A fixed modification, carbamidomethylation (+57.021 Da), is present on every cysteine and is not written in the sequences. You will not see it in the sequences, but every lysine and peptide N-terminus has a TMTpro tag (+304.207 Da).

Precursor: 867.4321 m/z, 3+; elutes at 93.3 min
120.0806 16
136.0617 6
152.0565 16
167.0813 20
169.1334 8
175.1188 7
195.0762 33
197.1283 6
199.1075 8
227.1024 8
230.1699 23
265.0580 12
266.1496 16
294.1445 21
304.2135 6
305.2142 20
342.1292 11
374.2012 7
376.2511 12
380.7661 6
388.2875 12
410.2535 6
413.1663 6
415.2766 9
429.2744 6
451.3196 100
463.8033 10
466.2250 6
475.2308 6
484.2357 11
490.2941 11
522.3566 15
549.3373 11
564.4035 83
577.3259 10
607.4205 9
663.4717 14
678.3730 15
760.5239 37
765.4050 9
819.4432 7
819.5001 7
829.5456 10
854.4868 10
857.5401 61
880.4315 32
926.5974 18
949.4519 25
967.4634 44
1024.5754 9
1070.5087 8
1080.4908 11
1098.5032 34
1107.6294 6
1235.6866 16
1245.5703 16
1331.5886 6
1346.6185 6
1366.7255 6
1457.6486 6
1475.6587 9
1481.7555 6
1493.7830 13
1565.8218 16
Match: ANSTSDSMFTETPS[+79.9663]PVLK
Chance of being right: 0.99
PTMs: phosphorylation on S14 | Theoretical neutral mass: 2599.2738 Da | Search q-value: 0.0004 | Protein match: Cdc42 effector protein 3 (Cdc42ep3, Q9CQC5) | Species: Mus musculus | Measured neutral mass: 2599.274 Da | Residues whose order the peaks leave open: P13-S14
Interpreted peaks: 120.08 = imm F, 169.13 = internal PV-CO, 197.13 = internal PV, 199.11 = internal TP, 265.06 = internal PS[+79.9663], 305.21 = tag ion, 376.25 = b1, 380.77 = y4^2, 415.28 = y5-H3PO4^2, 451.32 = y1, 463.80 = y6-H3PO4^2, 490.29 = b2, 564.40 = y2, 577.33 = b3, 663.47 = y3, 678.37 = b4, 760.52 = y4, 765.41 = b5, 829.55 = y5-H3PO4, 880.43 = b6, 926.60 = y6-H3PO4, 949.45 = b7-H2O, 967.46 = b7, 1024.58 = y6, 1070.51 = a8, 1080.49 = b8-H2O, 1098.50 = b8, 1245.57 = b9, 1346.62 = b10, 1457.65 = b11-H2O, 1475.66 = b11

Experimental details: Taxonomy: Mus musculus. Sample details: material: chondrocytes; extract: phosphopeptide enriched (Fe-NTA); fraction: 07. The sample was digested using trypsin. The mass spectrometer was Orbitrap Fusion Lumos.